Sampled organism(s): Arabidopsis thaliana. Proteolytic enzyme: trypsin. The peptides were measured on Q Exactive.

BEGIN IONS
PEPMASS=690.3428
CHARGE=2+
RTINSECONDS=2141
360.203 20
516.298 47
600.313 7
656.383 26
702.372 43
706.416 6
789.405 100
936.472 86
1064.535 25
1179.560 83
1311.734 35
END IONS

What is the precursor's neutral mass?
Applying (m/z − 1.00728) × 2 yields 1378.671 Da.

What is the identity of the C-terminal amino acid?
R (arginine).

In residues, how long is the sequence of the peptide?
The peptide has 12 residues.

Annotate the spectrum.
360.203: y3 +ANR
516.298: y5 +GV
702.372: y6 +W
789.405: y7 +S
936.472: y8 +F
1064.535: y9 +Q
1179.560: y10 +D

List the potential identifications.
SIDQFSWGVANR
Probability: 99%